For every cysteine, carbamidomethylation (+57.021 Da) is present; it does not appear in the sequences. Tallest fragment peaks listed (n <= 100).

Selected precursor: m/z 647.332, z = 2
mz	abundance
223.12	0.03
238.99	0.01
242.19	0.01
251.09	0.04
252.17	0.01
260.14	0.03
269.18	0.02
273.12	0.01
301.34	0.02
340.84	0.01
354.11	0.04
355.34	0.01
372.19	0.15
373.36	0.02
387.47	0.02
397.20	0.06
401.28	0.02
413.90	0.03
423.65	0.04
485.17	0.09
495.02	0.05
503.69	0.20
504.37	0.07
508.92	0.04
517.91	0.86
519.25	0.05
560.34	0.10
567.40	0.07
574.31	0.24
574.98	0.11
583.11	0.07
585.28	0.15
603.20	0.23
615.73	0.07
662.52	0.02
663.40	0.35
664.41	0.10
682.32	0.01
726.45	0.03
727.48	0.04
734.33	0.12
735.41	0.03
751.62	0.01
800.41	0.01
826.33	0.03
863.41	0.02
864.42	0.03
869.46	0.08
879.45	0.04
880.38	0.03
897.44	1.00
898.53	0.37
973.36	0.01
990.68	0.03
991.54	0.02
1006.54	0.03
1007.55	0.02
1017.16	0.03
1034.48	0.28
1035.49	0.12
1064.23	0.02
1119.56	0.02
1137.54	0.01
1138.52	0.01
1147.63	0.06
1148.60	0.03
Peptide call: REVYDAYHIK [confident, 99%]
Formula: C59H88N16O17 | Calculated monoisotopic mass: 1292.6513 Da | Intensity explained: 65% | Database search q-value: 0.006 | Organism: Bacillus subtilis | Neutral mass: 1292.649 Da
Interpreted peaks: 260.14 [y2], 269.18 [b2-NH3], 397.20 [y3], 517.91 [b8++], 560.34 [y4], 574.31 [b9++], 663.40 [b5], 664.41 [b5 13C], 734.33 [b6], 735.41 [b6 13C], 869.46 [a7], 879.45 [b7-H2O], 897.44 [b7], 898.53 [b7 13C], 1006.54 [a8], 1034.48 [b8], 1035.49 [b8 13C], 1147.63 [b9], 1148.60 [b9 13C]

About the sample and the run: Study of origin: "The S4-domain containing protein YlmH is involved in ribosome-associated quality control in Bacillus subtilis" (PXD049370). The sample is from Bacillus subtilis subsp. subtilis str. 168. The study looks for new ribosome rescue factors in Bacillus subtilis and identifies YlmH as a ribosome-associated quality control factor. Proteomics of anti-FLAG pull-downs (YlmH-FLAG, other tagged proteins and an untagged control) confirmed that YlmH co-purifies with 50S ribosomal subunit proteins. Sample conditions: strain: 168; material: cells; medium: LB; extract: anti-FLAG affinity pull-down, in-gel tryptic digest. Digestion of the proteins employed trypsin. The data come from Q Exactive Plus. Low-resolution MS/MS; allow 0.5 m/z on fragment masses.